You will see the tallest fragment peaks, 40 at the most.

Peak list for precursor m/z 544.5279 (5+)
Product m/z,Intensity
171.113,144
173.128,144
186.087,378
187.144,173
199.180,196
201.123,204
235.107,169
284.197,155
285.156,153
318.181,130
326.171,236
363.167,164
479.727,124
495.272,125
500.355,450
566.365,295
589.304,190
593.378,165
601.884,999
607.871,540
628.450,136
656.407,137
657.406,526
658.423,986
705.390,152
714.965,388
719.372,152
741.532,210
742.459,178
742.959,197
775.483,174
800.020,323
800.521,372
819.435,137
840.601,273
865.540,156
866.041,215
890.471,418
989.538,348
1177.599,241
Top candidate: ANVAKATYAVMGLLIAYQVLKPKKK
Probability correct: 0.99
PTMs: none
Chemical formula: C127H216N32O31S
Monoisotopic mass: 2717.6030 Da
Mass error: +0.0 ppm
Share of listed intensity explained: 68%
Bond coverage: 15 of 24
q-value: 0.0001
Organism: Drosophila melanogaster
Neutral mass: 2717.603 Da
Peak assignments:
500.355	y4
628.450	y5 +K
741.532	y6 +L
840.601	y7 +V
566.365	y9++ +YQ
601.884	y10++ +A
658.423	y11++ +I
714.965	y12++ +L
800.020	y14++ +GL
865.540	y15++ +M
186.087	b2 +AN
285.156	b3 +V
819.435	b8
890.471	b9 +A
989.538	b10 +V
495.272	b10++
1177.599	b12 +MG
589.304	b12++
171.113	int(VA)
235.107	int(YA)
284.197	int(GLL)
363.167	int(AYQ)
800.521	y14++ M+1
866.041	y15++ M+1

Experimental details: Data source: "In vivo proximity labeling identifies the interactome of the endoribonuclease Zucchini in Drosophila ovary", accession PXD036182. Material from Drosophila melanogaster was analysed. Recorded for this sample: material: ovary; genotype: transgenic Zucchini-TurboID; treatment: bait: Zucchini-TurboID; extract: streptavidin-enriched biotinylated peptides. The protease here was trypsin. Acquisition details: instrument Orbitrap Eclipse, fragmentation HCD.